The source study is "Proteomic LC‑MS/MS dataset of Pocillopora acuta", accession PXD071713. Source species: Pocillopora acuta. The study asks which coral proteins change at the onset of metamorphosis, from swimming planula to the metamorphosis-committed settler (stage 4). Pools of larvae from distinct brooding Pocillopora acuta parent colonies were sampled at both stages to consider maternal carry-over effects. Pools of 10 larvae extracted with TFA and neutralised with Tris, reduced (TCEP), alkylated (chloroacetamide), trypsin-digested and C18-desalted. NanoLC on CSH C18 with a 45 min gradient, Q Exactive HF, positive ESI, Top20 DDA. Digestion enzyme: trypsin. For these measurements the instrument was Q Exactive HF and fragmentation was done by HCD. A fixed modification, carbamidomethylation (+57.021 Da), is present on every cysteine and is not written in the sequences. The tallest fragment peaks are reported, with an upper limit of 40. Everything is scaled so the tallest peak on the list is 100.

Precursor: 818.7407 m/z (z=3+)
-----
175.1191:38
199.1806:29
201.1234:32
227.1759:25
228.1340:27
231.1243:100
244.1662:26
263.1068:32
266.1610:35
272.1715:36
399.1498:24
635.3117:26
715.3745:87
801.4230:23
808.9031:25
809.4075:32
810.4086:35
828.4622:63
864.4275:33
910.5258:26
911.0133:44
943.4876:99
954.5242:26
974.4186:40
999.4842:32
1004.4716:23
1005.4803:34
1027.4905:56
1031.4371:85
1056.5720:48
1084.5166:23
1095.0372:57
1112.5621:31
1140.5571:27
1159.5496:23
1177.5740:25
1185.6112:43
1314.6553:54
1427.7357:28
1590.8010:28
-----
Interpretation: KHPDADSLYLEEIDIGEEKPR - 99%
Elemental formula: C107H168N28O38
Share of listed intensity explained: 54%
Backbone bonds with an ion: 11 of 20
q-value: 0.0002
Source protein: Tyrosine--tRNA ligase (PMEA_00009030, A0AAU9WPR4)
Precursor neutral mass: 2453.200 Da
Residues the ladder does not order: K1-H2, P3-L8, G16-K19
Assigned peaks:
y1: 175.1191
y2: 272.1715
y6: 715.3745
y7: 828.4622
y8: 943.4876
y9: 1056.5720
y10: 1185.6112
y11: 1314.6553
y12: 1427.7357
y13: 1590.8010
y19²⁺: 1095.0372
b2: 266.1610
b8: 864.4275
b9: 1027.4905
b10: 1140.5571
b11²⁺: 635.3117
a9: 999.4842
internal SL: 201.1234
internal PDAD: 399.1498